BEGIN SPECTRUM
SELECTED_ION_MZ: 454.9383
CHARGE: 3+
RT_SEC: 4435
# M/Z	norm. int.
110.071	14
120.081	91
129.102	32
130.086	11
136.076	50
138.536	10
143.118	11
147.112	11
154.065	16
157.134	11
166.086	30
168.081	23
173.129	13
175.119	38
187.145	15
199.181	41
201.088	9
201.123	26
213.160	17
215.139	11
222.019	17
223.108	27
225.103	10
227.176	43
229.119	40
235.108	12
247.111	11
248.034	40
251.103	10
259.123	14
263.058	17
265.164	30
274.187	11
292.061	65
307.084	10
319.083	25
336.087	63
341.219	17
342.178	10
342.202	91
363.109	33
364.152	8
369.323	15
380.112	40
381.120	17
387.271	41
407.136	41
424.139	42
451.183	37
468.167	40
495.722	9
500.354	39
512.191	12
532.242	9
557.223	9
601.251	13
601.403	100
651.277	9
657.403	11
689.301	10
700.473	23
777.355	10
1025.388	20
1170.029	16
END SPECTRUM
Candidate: ISYAEVVTILVR
Confidence in the match: 0.99
Mass error: +0.9 ppm
Explained intensity: 23%
Bonds covered: 7 of 11
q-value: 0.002
Ion assignments: {"y5": 601.403, "Imm-Y": 136.076, "y3": 387.271, "y4": 500.354, "y1": 175.119, "SYAE internal": 451.183, "b2": 201.123, "y6": 700.473, "a2": 173.129, "y2": 274.187, "YAE internal": 364.152}

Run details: Protein cleavage by trypsin. Instrument | Orbitrap Exploris 480.